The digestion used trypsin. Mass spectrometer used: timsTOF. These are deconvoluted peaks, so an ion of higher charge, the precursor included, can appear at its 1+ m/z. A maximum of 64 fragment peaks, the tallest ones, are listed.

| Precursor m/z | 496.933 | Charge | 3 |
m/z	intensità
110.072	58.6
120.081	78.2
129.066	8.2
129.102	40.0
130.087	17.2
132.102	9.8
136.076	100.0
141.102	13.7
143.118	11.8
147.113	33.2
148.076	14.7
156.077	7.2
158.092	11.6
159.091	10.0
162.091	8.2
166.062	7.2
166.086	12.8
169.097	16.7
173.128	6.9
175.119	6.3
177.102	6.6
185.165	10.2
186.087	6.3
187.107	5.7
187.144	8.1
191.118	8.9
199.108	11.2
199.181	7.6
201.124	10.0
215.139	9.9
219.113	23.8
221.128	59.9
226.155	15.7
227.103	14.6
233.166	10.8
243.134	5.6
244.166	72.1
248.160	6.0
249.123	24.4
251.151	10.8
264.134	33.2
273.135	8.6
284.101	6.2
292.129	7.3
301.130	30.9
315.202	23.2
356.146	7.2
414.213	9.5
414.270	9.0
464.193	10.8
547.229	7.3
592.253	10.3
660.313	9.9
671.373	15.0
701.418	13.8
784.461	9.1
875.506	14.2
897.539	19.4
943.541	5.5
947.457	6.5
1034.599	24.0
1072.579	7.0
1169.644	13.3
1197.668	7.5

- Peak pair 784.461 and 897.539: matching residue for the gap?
  They sit 113.078 apart, and that matches leucine or isoleucine (L/I) (residue mass 113.084).

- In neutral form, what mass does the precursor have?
  Take the m/z, subtract 1.00728, multiply what remains by 3, and you get 1487.777 Da.

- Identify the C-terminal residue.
  K, lysine.

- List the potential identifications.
  (cam)-AYYHLLEQVAPK [85%]

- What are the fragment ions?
  136.076: imm Y
244.166: y2
110.072: imm H
129.102: y1-H2O
147.113: y1
264.134: a2
301.130: int YH
1034.599: y9
315.202: y3
897.539: y8
130.087: y1-NH3
169.097: int AP
226.155: y2-H2O
671.373: y6
141.102: int AP-CO
464.193: int YYH
251.151: int HL
592.253: b4
215.139: int LE-CO
414.213: int YHL
784.461: y7
414.270: y4
273.135: int YH-CO
129.066: b1
1197.668: y10
292.129: b2
947.457: b7
243.134: int LE

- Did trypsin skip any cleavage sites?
  It has none.

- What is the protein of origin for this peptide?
  Plastin-2 (Lcp1, Q61233), residues 298 to 309.

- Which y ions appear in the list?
  y1, y2, y3, y4, y6, y7, y8, y9 and y10.

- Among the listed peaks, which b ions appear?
  b1, b2, b4 and b7.